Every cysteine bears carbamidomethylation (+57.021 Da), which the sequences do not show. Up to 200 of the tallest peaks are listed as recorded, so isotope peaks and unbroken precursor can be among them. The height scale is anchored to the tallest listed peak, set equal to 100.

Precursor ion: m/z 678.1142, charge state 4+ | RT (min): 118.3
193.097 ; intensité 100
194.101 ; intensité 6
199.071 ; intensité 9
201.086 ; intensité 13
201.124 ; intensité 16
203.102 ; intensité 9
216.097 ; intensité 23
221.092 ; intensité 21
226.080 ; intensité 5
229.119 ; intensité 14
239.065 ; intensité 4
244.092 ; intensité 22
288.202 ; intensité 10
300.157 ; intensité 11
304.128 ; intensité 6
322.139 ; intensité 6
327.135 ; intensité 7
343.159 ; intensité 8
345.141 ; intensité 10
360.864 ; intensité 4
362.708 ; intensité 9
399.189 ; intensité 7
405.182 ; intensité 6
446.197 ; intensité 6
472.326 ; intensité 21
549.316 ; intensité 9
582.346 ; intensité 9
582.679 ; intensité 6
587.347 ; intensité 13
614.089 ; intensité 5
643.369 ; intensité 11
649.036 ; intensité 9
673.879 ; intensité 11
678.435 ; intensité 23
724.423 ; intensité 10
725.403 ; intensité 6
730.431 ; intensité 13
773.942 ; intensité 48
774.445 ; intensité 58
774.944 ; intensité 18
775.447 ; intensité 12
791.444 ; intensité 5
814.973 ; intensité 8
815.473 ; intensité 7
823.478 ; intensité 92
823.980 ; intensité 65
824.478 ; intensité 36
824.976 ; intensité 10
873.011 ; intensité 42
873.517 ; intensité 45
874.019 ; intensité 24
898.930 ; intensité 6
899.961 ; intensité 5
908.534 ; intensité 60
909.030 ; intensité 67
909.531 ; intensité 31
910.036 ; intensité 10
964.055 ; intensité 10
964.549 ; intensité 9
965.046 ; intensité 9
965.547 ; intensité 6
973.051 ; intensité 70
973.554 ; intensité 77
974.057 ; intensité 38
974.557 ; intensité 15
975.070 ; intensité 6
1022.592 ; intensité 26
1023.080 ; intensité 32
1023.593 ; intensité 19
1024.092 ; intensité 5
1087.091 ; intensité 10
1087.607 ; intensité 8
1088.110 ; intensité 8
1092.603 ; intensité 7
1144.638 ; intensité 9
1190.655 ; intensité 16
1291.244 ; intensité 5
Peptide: GYTTNEVEAVVSLRPQQLHDILAR
ID confidence: confident, 99%
Modifications: none
Formula: C118H193N35O38
Calculated mass: 2708.4246 Da
Mass error: +1.1 ppm
Intensity explained: 86%
Backbone bonds with an ion: 15 of 23
Protein match: Glycine--tRNA ligase beta subunit (glyS, Q1LR94)
Taxon: Cupriavidus metallidurans
Measured neutral mass: 2708.428 Da
Residues the ladder does not order: G1-Y2, T4-N5, P15-L18, I21-R24
Marked peaks:
* 193.097 = a2
* 194.101 = a2 isotope
* 201.086 = internal EA
* 201.124 = internal SL
* 203.102 = internal TT
* 216.097 = internal TN
* 221.092 = b2
* 226.080 = internal NE-H2O
* 229.119 = internal EV
* 244.092 = internal NE
* 300.157 = internal VEA
* 304.128 = b3-H2O
* 322.139 = b3
* 343.159 = internal NEV
* 345.141 = internal TNE
* 362.708 = y6^2+
* 405.182 = b4-H2O
* 472.326 = y4
* 549.316 = y14^3+
* 582.346 = y15^3+
* 582.679 = y15^3+ isotope
* 587.347 = y5
* 649.036 = y17^3+
* 673.879 = y11^2+
* 724.423 = y6
* 730.431 = y12^2+
* 773.942 = y13^2+
* 774.445 = y13^2+ isotope
* 774.944 = y13^2+ 2nd isotope
* 775.447 = y13^2+ 3rd isotope
* 814.973 = y14-NH3^2+
* 815.473 = y14-NH3^2+ isotope
* 823.478 = y14^2+
* 823.980 = y14^2+ isotope
* 824.478 = y14^2+ 2nd isotope
* 824.976 = y14^2+ 3rd isotope
* 873.011 = y15^2+
* 873.517 = y15^2+ isotope
* 874.019 = y15^2+ 2nd isotope
* 908.534 = y16^2+
* 909.030 = y16^2+ isotope
* 909.531 = y16^2+ 2nd isotope
* 910.036 = y16^2+ 3rd isotope
* 964.055 = y17-H2O^2+
* 964.549 = y17-H2O^2+ isotope
* 965.046 = y17-H2O^2+ 2nd isotope
* 965.547 = y17-H2O^2+ 3rd isotope
* 973.051 = y17^2+
* 973.554 = y17^2+ isotope
* 974.057 = y17^2+ 2nd isotope
* 974.557 = y17^2+ 3rd isotope
* 1022.592 = y18^2+
* 1087.091 = y19^2+
* 1190.655 = y10

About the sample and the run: The sample was obtained from Cupriavidus metallidurans CH34. Experimental condition: medium: Tris-buffered mineral salt medium with sodium gluconate. Digest: trypsin. Note that the data were acquired on Orbitrap Exploris 480 with HCD fragmentation.